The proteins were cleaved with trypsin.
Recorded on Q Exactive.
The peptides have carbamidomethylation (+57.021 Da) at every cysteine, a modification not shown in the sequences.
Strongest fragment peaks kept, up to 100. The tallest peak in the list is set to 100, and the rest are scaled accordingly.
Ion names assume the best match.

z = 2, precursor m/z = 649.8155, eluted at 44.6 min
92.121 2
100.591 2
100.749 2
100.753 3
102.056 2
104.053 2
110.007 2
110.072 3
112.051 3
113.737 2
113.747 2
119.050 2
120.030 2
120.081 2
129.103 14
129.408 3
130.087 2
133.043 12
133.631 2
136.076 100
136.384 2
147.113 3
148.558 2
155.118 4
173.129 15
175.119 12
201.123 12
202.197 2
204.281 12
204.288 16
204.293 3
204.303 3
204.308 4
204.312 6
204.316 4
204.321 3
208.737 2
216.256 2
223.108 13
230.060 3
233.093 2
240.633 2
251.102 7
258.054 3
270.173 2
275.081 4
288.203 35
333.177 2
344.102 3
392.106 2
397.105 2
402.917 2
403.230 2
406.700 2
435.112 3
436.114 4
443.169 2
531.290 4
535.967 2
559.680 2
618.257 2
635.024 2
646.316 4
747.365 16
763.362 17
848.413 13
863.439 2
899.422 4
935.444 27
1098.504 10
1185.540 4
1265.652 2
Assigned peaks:
mz,ion
175.119,y1 +R
288.203,y2 +L
403.230,y3 +D
531.290,y4 +Q
646.316,y5 +D
747.365,y6 +T
848.413,y7 +T
935.444,y8 +S
1098.504,y9 +Y
1185.540,y10 +S
201.123,b2 +LS
173.129,a2
223.108,int(SY-CO)
233.093,int(SY-H2O)
251.102,int(SY)
136.076,imm Y
Candidate sequences: {"LSYSTTDQDLR": 0.99}
Chemical formula: C54H87N15O22
Calculated monoisotopic mass: 1297.6150 Da
Explained intensity: 58%
Bond coverage: 10 of 10
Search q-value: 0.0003
Observed mass: 1297.616 Da